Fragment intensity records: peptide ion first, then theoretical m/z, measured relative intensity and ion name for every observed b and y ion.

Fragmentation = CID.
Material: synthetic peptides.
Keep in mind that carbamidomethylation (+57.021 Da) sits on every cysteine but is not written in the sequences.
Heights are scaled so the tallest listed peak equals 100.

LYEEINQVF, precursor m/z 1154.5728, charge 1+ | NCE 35
MZ=393.213|INT=1 (y3)
MZ=406.197|INT=1 (b3)
MZ=507.256|INT=6 (y4)
MZ=535.240|INT=6 (b4)
MZ=620.340|INT=5 (y5)
MZ=648.324|INT=11 (b5)
MZ=749.383|INT=2 (y6)
MZ=762.367|INT=10 (b6)
MZ=878.425|INT=5 (y7)
MZ=890.425|INT=39 (b7)
MZ=989.494|INT=100 (b8)

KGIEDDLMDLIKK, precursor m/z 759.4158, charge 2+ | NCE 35
MZ=275.208|INT=12 (y2)
MZ=299.208|INT=4 (b3)
MZ=374.225|INT=1 (y6 2+)
MZ=386.198|INT=1 (b7 2+)
MZ=388.292|INT=4 (y3)
MZ=428.250|INT=5 (b4)
MZ=488.281|INT=1 (y8 2+)
MZ=501.376|INT=41 (y4)
MZ=509.232|INT=3 (b9 2+)
MZ=543.277|INT=17 (b5)
MZ=545.794|INT=1 (y9 2+)
MZ=565.774|INT=2 (b10 2+)
MZ=610.316|INT=5 (y10 2+)
MZ=616.403|INT=9 (y5)
MZ=622.316|INT=1 (b11 2+)
MZ=658.304|INT=25 (b6)
MZ=666.858|INT=7 (y11 2+)
MZ=686.363|INT=5 (b12 2+)
MZ=695.368|INT=91 (y12 2+)
MZ=747.443|INT=9 (y6)
MZ=771.388|INT=9 (b7)
MZ=860.527|INT=28 (y7)
MZ=902.429|INT=11 (b8)
MZ=975.554|INT=26 (y8)
MZ=1017.456|INT=75 (b9)
MZ=1090.581|INT=22 (y9)
MZ=1130.540|INT=41 (b10)
MZ=1219.624|INT=14 (y10)
MZ=1243.624|INT=100 (b11)
MZ=1332.708|INT=4 (y11)
MZ=1371.719|INT=22 (b12)
MZ=1389.729|INT=20 (y12)

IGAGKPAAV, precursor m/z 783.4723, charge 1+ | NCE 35
MZ=242.150|INT=1 (b3)
MZ=260.160|INT=1 (y3)
MZ=299.171|INT=13 (b4)
MZ=357.213|INT=14 (y4)
MZ=427.266|INT=72 (b5)
MZ=485.308|INT=5 (y5)
MZ=524.319|INT=7 (b6)
MZ=542.330|INT=10 (y6)
MZ=595.356|INT=39 (b7)
MZ=613.367|INT=10 (y7)
MZ=666.393|INT=100 (b8)
MZ=670.388|INT=6 (y8)

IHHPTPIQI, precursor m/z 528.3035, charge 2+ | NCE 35
MZ=243.135|INT=7 (b4 2+)
MZ=251.150|INT=3 (b2)
MZ=260.160|INT=6 (y2)
MZ=342.185|INT=1 (b6 2+)
MZ=373.245|INT=2 (y3)
MZ=388.209|INT=8 (b3)
MZ=398.727|INT=10 (b7 2+)
MZ=403.232|INT=1 (y7 2+)
MZ=462.756|INT=100 (b8 2+)
MZ=470.297|INT=18 (y4)
MZ=471.761|INT=14 (y8 2+)
MZ=485.262|INT=1 (b4)
MZ=571.345|INT=1 (y5)
MZ=586.310|INT=14 (b5)
MZ=668.398|INT=5 (y6)
MZ=683.362|INT=1 (b6)
MZ=796.446|INT=24 (b7)
MZ=805.457|INT=3 (y7)
MZ=924.505|INT=4 (b8)
MZ=942.516|INT=1 (y8)

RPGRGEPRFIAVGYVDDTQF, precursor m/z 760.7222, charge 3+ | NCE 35
MZ=234.146|INT=2 (b4 2+)
MZ=254.161|INT=14 (b2)
MZ=262.656|INT=2 (b5 2+)
MZ=294.145|INT=5 (y2)
MZ=311.183|INT=1 (b3)
MZ=327.178|INT=45 (b6 2+)
MZ=395.193|INT=4 (y3)
MZ=453.754|INT=8 (b8 2+)
MZ=467.284|INT=4 (b4)
MZ=510.219|INT=5 (y4)
MZ=524.305|INT=2 (b5)
MZ=527.289|INT=2 (b9 2+)
MZ=583.831|INT=10 (b10 2+)
MZ=619.349|INT=10 (b11 2+)
MZ=625.246|INT=6 (y5)
MZ=653.348|INT=12 (b6)
MZ=697.394|INT=12 (b13 2+)
MZ=724.315|INT=7 (y6)
MZ=750.401|INT=1 (b7)
MZ=765.883|INT=3 (y13 2+)
MZ=778.926|INT=24 (b14 2+)
MZ=814.409|INT=8 (y14 2+)
MZ=828.460|INT=22 (b15 2+)
MZ=878.931|INT=10 (y15 2+)
MZ=885.974|INT=72 (b16 2+)
MZ=887.378|INT=23 (y7)
MZ=906.502|INT=5 (b8)
MZ=907.441|INT=4 (y16 2+)
MZ=943.487|INT=40 (b17 2+)
MZ=944.400|INT=17 (y8)
MZ=985.492|INT=31 (y17 2+)
MZ=994.011|INT=4 (b18 2+)
MZ=1014.003|INT=100 (y18 2+)
MZ=1043.468|INT=2 (y9)
MZ=1053.570|INT=3 (b9)
MZ=1058.040|INT=15 (b19 2+)
MZ=1062.529|INT=16 (y19 2+)
MZ=1114.505|INT=3 (y10)
MZ=1166.654|INT=1 (b10)
MZ=1227.589|INT=6 (y11)
MZ=1237.691|INT=3 (b11)
MZ=1336.760|INT=3 (b12)
MZ=1374.658|INT=1 (y12)
MZ=1393.781|INT=1 (b13)
MZ=1530.759|INT=1 (y13)
MZ=1627.812|INT=12 (y14)
MZ=1813.875|INT=1 (y16)

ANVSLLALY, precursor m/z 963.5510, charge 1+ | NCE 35
MZ=295.165|INT=1 (y2)
MZ=366.202|INT=1 (y3)
MZ=479.286|INT=1 (y4)
MZ=485.272|INT=1 (b5)
MZ=592.370|INT=1 (y5)
MZ=598.356|INT=8 (b6)
MZ=669.393|INT=31 (b7)
MZ=679.403|INT=2 (y6)
MZ=778.471|INT=1 (y7)
MZ=782.477|INT=100 (b8)
MZ=892.514|INT=1 (y8)

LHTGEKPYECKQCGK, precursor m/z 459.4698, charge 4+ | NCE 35
MZ=176.603|INT=1 (b3 2+)
MZ=182.586|INT=1 (y3 2+)
MZ=204.134|INT=3 (y2)
MZ=207.444|INT=2 (y5 3+)
MZ=222.790|INT=2 (b6 3+)
MZ=251.150|INT=4 (b2)
MZ=255.141|INT=1 (b7 3+)
MZ=269.635|INT=1 (b5 2+)
MZ=303.802|INT=1 (y7 3+)
MZ=309.496|INT=1 (b8 3+)
MZ=310.663|INT=1 (y5 2+)
MZ=333.682|INT=1 (b6 2+)
MZ=352.198|INT=9 (b3)
MZ=352.510|INT=9 (b9 3+)
MZ=358.157|INT=1 (y8 3+)
MZ=364.165|INT=12 (y3)
MZ=382.208|INT=15 (b7 2+)
MZ=409.219|INT=3 (b4)
MZ=433.206|INT=14 (y10 3+)
MZ=448.552|INT=9 (b11 3+)
MZ=455.199|INT=1 (y7 2+)
MZ=463.740|INT=1 (b8 2+)
MZ=476.220|INT=6 (y11 3+)
MZ=491.238|INT=2 (b12 3+)
MZ=492.223|INT=20 (y4)
MZ=538.262|INT=27 (b5)
MZ=563.589|INT=23 (b14 3+)
MZ=574.596|INT=45 (y14 3+)
MZ=585.258|INT=100 (y9 2+)
MZ=608.277|INT=6 (b10 2+)
MZ=620.318|INT=5 (y5)
MZ=649.305|INT=13 (y10 2+)
MZ=666.357|INT=10 (b6)
MZ=672.324|INT=6 (b11 2+)
MZ=713.826|INT=4 (y11 2+)
MZ=736.354|INT=1 (b12 2+)
MZ=742.337|INT=9 (y12 2+)
MZ=763.410|INT=1 (b7)
MZ=780.349|INT=5 (y6)
MZ=792.861|INT=3 (y13 2+)
MZ=816.369|INT=1 (b13 2+)
MZ=861.390|INT=1 (y14 2+)
MZ=909.392|INT=3 (y7)
MZ=926.473|INT=1 (b8)
MZ=1055.516|INT=1 (b9)
MZ=1072.455|INT=1 (y8)
MZ=1169.508|INT=1 (y9)
MZ=1215.546|INT=1 (b10)

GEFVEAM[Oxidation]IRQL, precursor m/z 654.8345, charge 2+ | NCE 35
MZ=187.071|INT=1 (b2)
MZ=260.160|INT=17 (y2)
MZ=334.140|INT=18 (b3)
MZ=374.213|INT=1 (y6 2+)
MZ=416.262|INT=59 (y3)
MZ=433.208|INT=16 (b4)
MZ=438.734|INT=1 (y7 2+)
MZ=488.268|INT=6 (y8 2+)
MZ=525.258|INT=17 (b9 2+)
MZ=529.346|INT=38 (y4)
MZ=561.802|INT=42 (y9 2+)
MZ=562.251|INT=42 (b5)
MZ=589.287|INT=100 (b10 2+)
MZ=626.324|INT=13 (y10 2+)
MZ=633.288|INT=12 (b6)
MZ=676.381|INT=22 (y5)
MZ=747.418|INT=39 (y6)
MZ=780.323|INT=23 (b7)
MZ=876.461|INT=49 (y7)
MZ=893.407|INT=39 (b8)
MZ=975.529|INT=13 (y8)
MZ=1049.508|INT=68 (b9)
MZ=1122.598|INT=2 (y9)
MZ=1177.567|INT=2 (b10)
MZ=1251.640|INT=1 (y10)

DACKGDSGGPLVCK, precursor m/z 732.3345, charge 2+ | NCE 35
MZ=307.143|INT=34 (y2)
MZ=347.102|INT=18 (b3)
MZ=396.153|INT=1 (b8 2+)
MZ=406.212|INT=12 (y3)
MZ=409.215|INT=1 (y8 2+)
MZ=473.190|INT=2 (b10 2+)
MZ=475.197|INT=3 (b4)
MZ=495.240|INT=1 (y10 2+)
MZ=519.296|INT=1 (y4)
MZ=529.732|INT=4 (b11 2+)
MZ=532.218|INT=6 (b5)
MZ=559.287|INT=21 (y11 2+)
MZ=579.266|INT=2 (b12 2+)
MZ=616.349|INT=11 (y5)
MZ=639.302|INT=30 (y12 2+)
MZ=647.245|INT=39 (b6)
MZ=659.282|INT=1 (b13 2+)
MZ=673.370|INT=9 (y6)
MZ=674.821|INT=64 (y13 2+)
MZ=791.299|INT=2 (b8)
MZ=817.424|INT=45 (y8)
MZ=848.320|INT=5 (b9)
MZ=932.451|INT=13 (y9)
MZ=945.373|INT=1 (b10)
MZ=989.472|INT=100 (y10)
MZ=1058.457|INT=12 (b11)
MZ=1117.567|INT=17 (y11)
MZ=1157.526|INT=39 (b12)
MZ=1277.598|INT=1 (y12)
MZ=1317.556|INT=7 (b13)

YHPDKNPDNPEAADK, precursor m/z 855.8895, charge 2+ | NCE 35
MZ=262.140|INT=1 (y2)
MZ=301.130|INT=49 (b2)
MZ=333.177|INT=3 (y3)
MZ=398.182|INT=1 (b3)
MZ=404.214|INT=4 (y4)
MZ=484.217|INT=2 (b8 2+)
MZ=513.209|INT=8 (b4)
MZ=533.257|INT=1 (y5)
MZ=535.741|INT=1 (y10 2+)
MZ=599.789|INT=3 (y11 2+)
MZ=630.309|INT=16 (y6)
MZ=641.304|INT=6 (b5)
MZ=657.302|INT=1 (y12 2+)
MZ=689.805|INT=2 (b12 2+)
MZ=705.828|INT=68 (y13 2+)
MZ=725.323|INT=1 (b13 2+)
MZ=744.352|INT=29 (y7)
MZ=755.347|INT=5 (b6)
MZ=774.358|INT=6 (y14 2+)
MZ=956.432|INT=27 (y9)
MZ=967.427|INT=20 (b8)
MZ=1070.475|INT=23 (y10)
MZ=1081.470|INT=15 (b9)
MZ=1198.570|INT=14 (y11)
MZ=1307.565|INT=3 (b11)
MZ=1313.597|INT=1 (y12)
MZ=1378.602|INT=2 (b12)
MZ=1410.650|INT=100 (y13)
MZ=1449.639|INT=3 (b13)
MZ=1547.708|INT=1 (y14)
MZ=1564.666|INT=2 (b14)

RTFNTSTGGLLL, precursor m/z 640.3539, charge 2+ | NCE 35
MZ=245.186|INT=14 (y2)
MZ=258.156|INT=1 (b2)
MZ=354.177|INT=1 (b6 2+)
MZ=358.270|INT=1 (y3)
MZ=405.224|INT=2 (b3)
MZ=415.292|INT=1 (y4)
MZ=433.212|INT=1 (b8 2+)
MZ=461.723|INT=3 (b9 2+)
MZ=472.313|INT=2 (y5)
MZ=518.265|INT=36 (b10 2+)
MZ=519.267|INT=3 (b4)
MZ=573.361|INT=4 (y6)
MZ=574.807|INT=100 (b11 2+)
MZ=620.315|INT=8 (b5)
MZ=660.393|INT=3 (y7)
MZ=707.347|INT=5 (b6)
MZ=761.440|INT=2 (y8)
MZ=808.395|INT=6 (b7)
MZ=865.416|INT=3 (b8)
MZ=875.483|INT=1 (y9)
MZ=922.438|INT=6 (b9)
MZ=1022.552|INT=2 (y10)
MZ=1035.522|INT=47 (b10)
MZ=1123.599|INT=1 (y11)
MZ=1148.606|INT=3 (b11)